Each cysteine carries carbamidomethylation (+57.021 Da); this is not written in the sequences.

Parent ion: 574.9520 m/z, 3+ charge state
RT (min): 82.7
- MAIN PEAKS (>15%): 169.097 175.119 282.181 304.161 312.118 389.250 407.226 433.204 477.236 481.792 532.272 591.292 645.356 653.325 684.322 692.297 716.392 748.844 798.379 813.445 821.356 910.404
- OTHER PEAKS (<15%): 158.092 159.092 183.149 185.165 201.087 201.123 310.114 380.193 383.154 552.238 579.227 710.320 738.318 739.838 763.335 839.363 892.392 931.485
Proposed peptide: LEHGDWTAPALVEER
ID confidence: 99%
PTMs: none; Chemical formula: C76H115N21O25; Backbone bonds with an ion: 11 of 14; Protein's organism: Ruegeria pomeroyi; Neutral mass: 1721.834 Da
Assignments:
175.119 → y1
304.161 → y2
433.204 → y3
532.272 → y4
645.356 → y5
716.392 → y6
813.445 → y7
407.226 → y7^2
380.193 → b3
552.238 → b5
738.318 → b6
839.363 → b7
910.404 → b8
158.092 → y1-NH3
821.356 → b7-H2O
892.392 → b8-H2O
710.320 → a6
169.097 → int. AP
282.181 → int. PAL
310.114 → int. HGD
159.092 → imm. W

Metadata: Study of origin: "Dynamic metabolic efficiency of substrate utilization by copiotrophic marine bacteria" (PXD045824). The study covers Alteromonas macleodii and Ruegeria pomeroyi DSS-3. Proteins were proteolysed with trypsin. Spectra were acquired on Orbitrap Fusion.